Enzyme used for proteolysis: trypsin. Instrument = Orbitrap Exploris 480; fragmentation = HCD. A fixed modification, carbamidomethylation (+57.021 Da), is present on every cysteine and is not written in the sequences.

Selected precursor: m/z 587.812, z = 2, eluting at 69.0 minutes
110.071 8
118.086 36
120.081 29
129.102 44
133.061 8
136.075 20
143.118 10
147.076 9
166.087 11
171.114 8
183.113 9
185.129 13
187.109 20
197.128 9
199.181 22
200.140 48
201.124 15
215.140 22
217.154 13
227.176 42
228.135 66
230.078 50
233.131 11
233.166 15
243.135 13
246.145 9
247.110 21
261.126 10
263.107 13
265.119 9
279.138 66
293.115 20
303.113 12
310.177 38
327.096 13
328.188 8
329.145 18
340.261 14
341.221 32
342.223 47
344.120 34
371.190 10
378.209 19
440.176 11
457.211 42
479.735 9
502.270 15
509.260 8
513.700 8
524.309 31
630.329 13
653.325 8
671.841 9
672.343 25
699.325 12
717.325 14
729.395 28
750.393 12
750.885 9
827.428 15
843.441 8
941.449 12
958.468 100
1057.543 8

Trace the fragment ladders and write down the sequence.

With a charge of 2+, the precursor at m/z 587.812 amounts to 1173.609 Da as a neutral molecule.

b ladder, read from the N-terminal end, beginning with a proton (1.007):
b(n) 502.270: +501.263 = a gap (residues unknown)
b(n) 630.329: +128.059 = Q
b(n) 729.395: +99.066 = V
b(n) 843.441: +114.046 = N
b(n) 958.468: +115.027 = D
b(n) 1057.543: +99.075 = V
Difference between MH+ less water and the last b ion: 99.06 = V

The steps fix [gap 501.263]QVNDVV, where a mass stands for residues that they leave open.

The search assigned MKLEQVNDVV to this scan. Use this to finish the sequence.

The gap of 501.263 is MKLE, calculated 501.262.
Peptide mass: 1173.606 Da (calculated).

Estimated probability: 0.99
Identified fragments:
958.468  b_8
118.086  y_1
729.395  b_6
502.270  b_4
630.329  b_5
217.154  y_2
941.449  b_8-NH3
479.735  b_8(2+)
1057.543  b_9
843.441  b_7